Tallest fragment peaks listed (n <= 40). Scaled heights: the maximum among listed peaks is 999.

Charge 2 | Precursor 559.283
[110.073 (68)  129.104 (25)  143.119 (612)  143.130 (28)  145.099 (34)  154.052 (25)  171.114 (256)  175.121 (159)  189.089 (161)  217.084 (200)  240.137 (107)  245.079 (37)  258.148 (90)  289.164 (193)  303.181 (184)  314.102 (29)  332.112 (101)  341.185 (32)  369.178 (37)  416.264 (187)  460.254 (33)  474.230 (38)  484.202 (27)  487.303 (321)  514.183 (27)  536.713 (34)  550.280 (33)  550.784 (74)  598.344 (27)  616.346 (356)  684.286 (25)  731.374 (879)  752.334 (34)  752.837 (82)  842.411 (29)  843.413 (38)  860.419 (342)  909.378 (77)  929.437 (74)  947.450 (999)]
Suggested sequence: GLSEDEALQR [secure, 99%]
Modified residues: none; Calculated mass: 1116.5411 Da; Share of listed intensity explained: 86%; Source protein: AN1-type zinc finger protein 2B (ZFAND2B, Q8WV99); Location: 195-204; Protein's organism: Homo sapiens; Measured neutral mass: 1116.551 Da
Labelled peaks:
[110.073 (68) [?]  129.104 (25) [?]  143.119 (612) [a2]  143.130 (28) [?]  145.099 (34) [?]  154.052 (25) [?]  171.114 (256) [b2]  175.121 (159) [y1]  189.089 (161) [internal SE-CO]  217.084 (200) [internal SE]  240.137 (107) [b3-H2O]  245.079 (37) [internal ED]  258.148 (90) [b3]  289.164 (193) [?]  303.181 (184) [y2]  314.102 (29) [internal SED-H2O]  332.112 (101) [internal SED]  341.185 (32) [?]  369.178 (37) [b4-H2O]  416.264 (187) [y3]  460.254 (33) [?]  474.230 (38) [y8 2+]  484.202 (27) [?]  487.303 (321) [y4]  514.183 (27) [?]  536.713 (34) [?]  550.280 (33) [precursor-H2O 2+]  550.784 (74) [?]  598.344 (27) [?]  616.346 (356) [y5]  684.286 (25) [b7-H2O]  731.374 (879) [y6]  752.334 (34) [?]  752.837 (82) [?]  842.411 (29) [y7-H2O]  843.413 (38) [?]  860.419 (342) [y7]  909.378 (77) [?]  929.437 (74) [y8-H2O]  947.450 (999) [y8]]

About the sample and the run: The sample derives from Homo sapiens. These are HCD spectra.